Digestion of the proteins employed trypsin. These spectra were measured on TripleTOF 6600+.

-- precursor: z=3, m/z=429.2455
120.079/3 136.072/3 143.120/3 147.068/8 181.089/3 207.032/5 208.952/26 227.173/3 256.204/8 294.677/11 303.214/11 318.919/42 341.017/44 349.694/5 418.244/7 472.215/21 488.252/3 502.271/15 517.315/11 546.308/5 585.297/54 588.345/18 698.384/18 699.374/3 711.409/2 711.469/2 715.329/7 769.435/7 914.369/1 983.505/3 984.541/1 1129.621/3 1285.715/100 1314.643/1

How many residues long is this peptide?
It has 11 residues.

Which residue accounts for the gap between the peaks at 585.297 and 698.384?
The peaks are 113.087 apart, matching leucine or isoleucine (L/I) with residue mass 113.084.

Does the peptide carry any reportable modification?
No, none to report.

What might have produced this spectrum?
1. RAEDLIAVDKR [99%]

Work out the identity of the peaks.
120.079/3 [?] 136.072/3 [?] 143.120/3 [?] 147.068/8 [?] 181.089/3 [?] 207.032/5 [?] 208.952/26 [?] 227.173/3 [?] 256.204/8 [?] 294.677/11 [y5++] 303.214/11 [y2+] 318.919/42 [?] 341.017/44 [?] 349.694/5 [b6++] 418.244/7 [y3+] 472.215/21 [b4+] 488.252/3 [?] 502.271/15 [?] 517.315/11 [y4+] 546.308/5 [?] 585.297/54 [b5+] 588.345/18 [y5+] 698.384/18 [b6+] 699.374/3 [?] 711.409/2 [?] 711.469/2 [?] 715.329/7 [?] 769.435/7 [b7+] 914.369/1 [?] 983.505/3 [b9+] 984.541/1 [?] 1129.621/3 [y10+] 1285.715/100 [precursor+] 1314.643/1 [?]

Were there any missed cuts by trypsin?
missed=2; after R1 and K10.

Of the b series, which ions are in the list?
b4, b5, b6, b7 and b9.